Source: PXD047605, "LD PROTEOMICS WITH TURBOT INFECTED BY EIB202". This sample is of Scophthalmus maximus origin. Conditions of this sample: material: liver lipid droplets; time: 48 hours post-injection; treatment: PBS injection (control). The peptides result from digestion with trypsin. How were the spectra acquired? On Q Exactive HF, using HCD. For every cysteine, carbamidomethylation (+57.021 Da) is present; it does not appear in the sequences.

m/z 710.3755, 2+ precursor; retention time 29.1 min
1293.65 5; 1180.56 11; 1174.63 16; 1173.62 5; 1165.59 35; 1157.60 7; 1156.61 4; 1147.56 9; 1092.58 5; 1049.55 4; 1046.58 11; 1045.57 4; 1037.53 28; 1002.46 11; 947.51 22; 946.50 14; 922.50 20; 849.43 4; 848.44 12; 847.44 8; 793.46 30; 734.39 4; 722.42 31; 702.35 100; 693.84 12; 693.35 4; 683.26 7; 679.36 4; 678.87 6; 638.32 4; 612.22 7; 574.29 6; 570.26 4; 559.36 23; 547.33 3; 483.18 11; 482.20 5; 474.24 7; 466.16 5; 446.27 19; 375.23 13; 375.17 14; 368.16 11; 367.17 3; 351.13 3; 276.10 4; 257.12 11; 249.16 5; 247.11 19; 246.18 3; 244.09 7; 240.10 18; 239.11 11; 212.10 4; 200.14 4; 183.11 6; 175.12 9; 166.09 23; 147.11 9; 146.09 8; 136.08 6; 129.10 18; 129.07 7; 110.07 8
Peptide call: VM(ox)QVVNADAMVVK
Estimated probability: 90%
Elemental formula: C60H106N16O19S2 | Calculated mass: 1418.7262 Da | Error: +7.2 ppm | Intensity explained: 15% | Bond coverage: 7 of 12 | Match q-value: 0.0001 | Stretches of unproven order: V1-M2, N6-D8, A9-V11
Matched peaks:
247.11,b2
129.10,y1-18
946.50,y9
375.17,b3
147.11,y1
847.44,y8
474.24,b4
183.11,b2-64
1173.62,y11
1156.61,y11-17
1045.57,y10
246.18,y2
547.33,y5